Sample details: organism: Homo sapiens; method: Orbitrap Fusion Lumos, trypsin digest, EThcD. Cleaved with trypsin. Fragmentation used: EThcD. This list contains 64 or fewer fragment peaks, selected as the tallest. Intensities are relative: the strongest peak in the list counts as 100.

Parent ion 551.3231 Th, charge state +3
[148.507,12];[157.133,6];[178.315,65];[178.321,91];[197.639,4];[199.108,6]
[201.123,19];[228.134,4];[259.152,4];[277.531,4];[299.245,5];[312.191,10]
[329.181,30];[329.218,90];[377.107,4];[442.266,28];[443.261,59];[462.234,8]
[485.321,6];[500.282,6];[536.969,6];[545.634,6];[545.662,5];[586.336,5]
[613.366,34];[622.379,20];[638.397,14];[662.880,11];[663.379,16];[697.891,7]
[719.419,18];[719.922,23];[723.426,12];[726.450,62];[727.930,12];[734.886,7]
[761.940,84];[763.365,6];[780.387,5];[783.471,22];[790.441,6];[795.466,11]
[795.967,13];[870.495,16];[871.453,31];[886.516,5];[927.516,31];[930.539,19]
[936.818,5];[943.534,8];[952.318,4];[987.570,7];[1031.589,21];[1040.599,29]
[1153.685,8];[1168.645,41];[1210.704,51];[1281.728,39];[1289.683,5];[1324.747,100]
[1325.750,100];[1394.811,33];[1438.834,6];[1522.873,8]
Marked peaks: 199.108 (b2), 228.134 (internal-LN), 259.152 (z2), 312.191 (b3), 329.218 (c3), 443.261 (c4), 485.321 (z4), 500.282 (c5), 613.366 (c6), 622.379 (z5), 638.397 (y5), 662.880 (z12^2), 663.379 (z12^2 13C), 719.419 (z13^2), 719.922 (z13^2 13C), 723.426 (z6), 726.450 (c7), 761.940 (c14^2), 783.471 (c8), 870.495 (z7), 886.516 (y7), 927.516 (z8), 930.539 (c9), 943.534 (y8), 1031.589 (c10), 1040.599 (z9), 1153.685 (z10), 1168.645 (c11), 1210.704 (z11), 1281.728 (c12), 1324.747 (z12), 1325.750 (z12+1), 1394.811 (c13), 1438.834 (z13+1), 1522.873 (c14)
Hits:
1. TPLNGILGFTHLLQK - near certain
PTMs: none
Formula: C77H126N20O20
Calculated monoisotopic mass: 1650.9457 Da
Precursor mass error: +1.1 ppm
Bonds covered: 13 of 14
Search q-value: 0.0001
Observed mass: 1650.947 Da
Residues whose order the peaks leave open: T1-P2